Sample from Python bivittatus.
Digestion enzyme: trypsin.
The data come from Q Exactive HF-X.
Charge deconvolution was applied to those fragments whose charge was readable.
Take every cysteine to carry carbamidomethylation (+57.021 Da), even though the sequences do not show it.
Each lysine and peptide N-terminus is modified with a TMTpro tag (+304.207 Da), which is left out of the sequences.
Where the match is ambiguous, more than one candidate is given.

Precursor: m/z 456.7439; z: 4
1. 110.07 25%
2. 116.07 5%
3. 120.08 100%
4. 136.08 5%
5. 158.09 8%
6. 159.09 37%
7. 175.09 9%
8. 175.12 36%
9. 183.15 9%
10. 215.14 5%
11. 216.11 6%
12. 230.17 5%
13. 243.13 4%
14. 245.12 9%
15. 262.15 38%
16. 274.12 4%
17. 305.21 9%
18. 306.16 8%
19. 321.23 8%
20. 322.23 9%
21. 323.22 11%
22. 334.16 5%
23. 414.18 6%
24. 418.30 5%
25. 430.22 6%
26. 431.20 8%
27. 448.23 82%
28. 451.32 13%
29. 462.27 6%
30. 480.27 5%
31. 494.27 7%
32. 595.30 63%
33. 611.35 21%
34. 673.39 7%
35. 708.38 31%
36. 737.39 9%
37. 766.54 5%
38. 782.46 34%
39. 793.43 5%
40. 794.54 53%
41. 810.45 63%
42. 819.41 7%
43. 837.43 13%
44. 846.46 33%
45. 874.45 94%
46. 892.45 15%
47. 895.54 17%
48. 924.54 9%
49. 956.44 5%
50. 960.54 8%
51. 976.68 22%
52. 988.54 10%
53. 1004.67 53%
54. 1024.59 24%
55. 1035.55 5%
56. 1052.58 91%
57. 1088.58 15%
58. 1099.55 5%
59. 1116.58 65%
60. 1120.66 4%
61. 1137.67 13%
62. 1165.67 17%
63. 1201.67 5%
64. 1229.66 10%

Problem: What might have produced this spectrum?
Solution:
  M(+15.99)REHLELFWSR, 99%

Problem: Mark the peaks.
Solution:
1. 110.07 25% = imm(H)
2. 116.07 5% = ?
3. 120.08 100% = imm(F)
4. 136.08 5% = ?
5. 158.09 8% = y1-NH3
6. 159.09 37% = imm(W)
7. 175.09 9% = ?
8. 175.12 36% = y1
9. 183.15 9% = ?
10. 215.14 5% = int LE-CO
11. 216.11 6% = y3-NH3^2
12. 230.17 5% = ?
13. 243.13 4% = int LE
14. 245.12 9% = y2-NH3
15. 262.15 38% = y2
16. 274.12 4% = int WS
17. 305.21 9% = intact tag
18. 306.16 8% = int FW-CO
19. 321.23 8% = ?
20. 322.23 9% = ?
21. 323.22 11% = ?
22. 334.16 5% = int FW
23. 414.18 6% = ?
24. 418.30 5% = ?
25. 430.22 6% = y3-H2O
26. 431.20 8% = y3-NH3
27. 448.23 82% = y3
28. 451.32 13% = ?
29. 462.27 6% = ?
30. 480.27 5% = ?
31. 494.27 7% = b5^2
32. 595.30 63% = y4
33. 611.35 21% = ?
34. 673.39 7% = b3-CH4SO
35. 708.38 31% = y5
36. 737.39 9% = b3
37. 766.54 5% = ?
38. 782.46 34% = ?
39. 793.43 5% = ?
40. 794.54 53% = ?
41. 810.45 63% = b4-CH4SO
42. 819.41 7% = y6-H2O
43. 837.43 13% = y6
44. 846.46 33% = a4
45. 874.45 94% = b4
46. 892.45 15% = ?
47. 895.54 17% = ?
48. 924.54 9% = ?
49. 956.44 5% = ?
50. 960.54 8% = ?
51. 976.68 22% = ?
52. 988.54 10% = ?
53. 1004.67 53% = ?
54. 1024.59 24% = ?
55. 1035.55 5% = ?
56. 1052.58 91% = b6-CH4SO
57. 1088.58 15% = a6
58. 1099.55 5% = b6-NH3
59. 1116.58 65% = b6
60. 1120.66 4% = ?
61. 1137.67 13% = ?
62. 1165.67 17% = b7-CH4SO
63. 1201.67 5% = a7
64. 1229.66 10% = b7

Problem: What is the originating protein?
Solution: Clathrin heavy chain (CLTC, A0A9F2Q4A2), residues 1332 to 1342 (shared; other genes: 1).